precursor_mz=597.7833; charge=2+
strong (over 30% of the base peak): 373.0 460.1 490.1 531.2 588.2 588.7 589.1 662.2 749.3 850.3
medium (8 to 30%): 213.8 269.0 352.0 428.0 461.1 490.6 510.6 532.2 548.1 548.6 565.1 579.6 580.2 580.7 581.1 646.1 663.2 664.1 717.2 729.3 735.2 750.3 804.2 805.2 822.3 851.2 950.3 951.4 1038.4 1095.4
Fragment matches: 373.0 -> y3, 460.1 -> y4, 531.2 -> y5, 662.2 -> y6, 749.3 -> y7, 850.3 -> y8, 1038.4 -> y10, 1095.4 -> y11, 548.1 -> y11(2+), 664.1 -> b7, 735.2 -> b8, 822.3 -> b9, 428.0 -> b5-H2O, 646.1 -> b7-H2O, 717.2 -> b8-H2O, 804.2 -> b9-H2O, 588.7 -> p-H2O(2+), 461.1 -> y4 isotope, 532.2 -> y5 isotope, 663.2 -> y6 isotope, 750.3 -> y7 isotope, 851.2 -> y8 isotope
Candidate: VGGMTSMASPTR (99%)
Theoretical neutral mass: 1193.5533 Da | Bonds covered: 8 of 11 | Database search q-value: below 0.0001 | Observed mass: 1193.552 Da

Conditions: The sample was sourced from Rhizobium cf. leguminosarum. Sample details: material: whole cell lysate; treatment: sulfoquinovose. The protease used was trypsin. Mass spectrometer LTQ Orbitrap Elite, fragmentation CID. Expect fragment mass errors of up to 0.5 m/z.